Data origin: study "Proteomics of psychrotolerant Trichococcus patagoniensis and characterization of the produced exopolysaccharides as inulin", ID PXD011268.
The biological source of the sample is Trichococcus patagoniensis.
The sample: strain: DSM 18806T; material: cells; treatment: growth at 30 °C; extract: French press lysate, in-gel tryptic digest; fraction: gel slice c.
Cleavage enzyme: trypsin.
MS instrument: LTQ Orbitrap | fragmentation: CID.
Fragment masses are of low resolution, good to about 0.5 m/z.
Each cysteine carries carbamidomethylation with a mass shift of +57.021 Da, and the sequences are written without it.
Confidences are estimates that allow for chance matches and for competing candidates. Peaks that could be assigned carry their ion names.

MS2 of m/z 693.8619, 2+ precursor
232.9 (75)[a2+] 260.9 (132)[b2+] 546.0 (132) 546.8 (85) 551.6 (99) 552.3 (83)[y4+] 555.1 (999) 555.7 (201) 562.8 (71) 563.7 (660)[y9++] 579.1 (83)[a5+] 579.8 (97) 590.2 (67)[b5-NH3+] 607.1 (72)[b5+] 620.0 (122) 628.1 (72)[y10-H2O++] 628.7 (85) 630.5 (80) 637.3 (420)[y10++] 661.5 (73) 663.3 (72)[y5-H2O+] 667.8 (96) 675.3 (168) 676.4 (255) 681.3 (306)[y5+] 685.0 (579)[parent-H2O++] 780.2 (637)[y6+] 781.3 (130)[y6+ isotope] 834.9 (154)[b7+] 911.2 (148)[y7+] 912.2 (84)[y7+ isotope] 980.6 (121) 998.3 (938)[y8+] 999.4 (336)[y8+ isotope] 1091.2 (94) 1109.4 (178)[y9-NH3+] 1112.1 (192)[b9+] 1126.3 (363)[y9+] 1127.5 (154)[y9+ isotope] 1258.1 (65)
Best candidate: LFQSMVENYKK (almost certain)
Matched intensity: 68% | Bond coverage: 8 of 10 | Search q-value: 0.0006 | Protein: Phosphoribosylformylglycinamidine synthase subunit PurQ (purQ, A0A2T5IIG9) | Residues: 212-222 | Protein's organism: Trichococcus patagoniensis